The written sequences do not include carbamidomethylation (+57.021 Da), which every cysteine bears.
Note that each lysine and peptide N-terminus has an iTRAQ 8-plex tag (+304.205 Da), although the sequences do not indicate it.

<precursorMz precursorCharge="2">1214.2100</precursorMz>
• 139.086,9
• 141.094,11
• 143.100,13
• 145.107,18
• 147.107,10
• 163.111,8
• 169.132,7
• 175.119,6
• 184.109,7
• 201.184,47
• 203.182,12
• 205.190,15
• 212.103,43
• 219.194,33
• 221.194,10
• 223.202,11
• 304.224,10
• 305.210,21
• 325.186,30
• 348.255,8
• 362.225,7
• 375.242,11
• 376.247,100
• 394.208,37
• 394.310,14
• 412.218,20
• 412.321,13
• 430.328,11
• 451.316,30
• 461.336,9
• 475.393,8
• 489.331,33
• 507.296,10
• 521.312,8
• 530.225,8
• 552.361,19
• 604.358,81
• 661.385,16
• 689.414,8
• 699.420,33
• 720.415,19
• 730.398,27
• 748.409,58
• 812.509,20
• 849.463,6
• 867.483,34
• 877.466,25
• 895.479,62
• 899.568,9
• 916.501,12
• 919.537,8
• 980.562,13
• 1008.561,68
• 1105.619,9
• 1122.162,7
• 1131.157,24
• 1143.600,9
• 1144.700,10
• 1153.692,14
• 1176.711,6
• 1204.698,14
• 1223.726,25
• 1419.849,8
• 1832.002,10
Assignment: ALDGSFLPVPNLSIFTK
Estimated confidence: 0.99
Precursor mass error: +0.8 ppm
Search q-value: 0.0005
Protein's organism: Phaeodactylum tricornutum
Order not fixed by the main ion series: P10-S13, I14-F15
Ions assigned:
y_1+: 451.316
y_2+: 552.361
y_4+: 812.509
y_8+: 1223.726
y_10+: 1419.849
b_1+: 376.247
b_2+: 489.331
b_3+: 604.358
b_4+: 661.385
b_5+: 748.409
b_6+: 895.479
b_7+: 1008.561
b_8+: 1105.619
b_9+: 1204.698
b_5-H2O+: 730.398
b_6-H2O+: 877.466
a_1+: 348.255
a_2+: 461.336
a_5+: 720.415
a_6+: 867.483
a_7+: 980.562
int PN-CO: 184.109
int PN: 212.103
int PNL: 325.186
int PNLS: 412.218
tag ion: 305.210

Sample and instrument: Taxon: Phaeodactylum tricornutum. Sample conditions: material: cells. The digestion used trypsin. Measurements were performed with LTQ Orbitrap Velos as the instrument.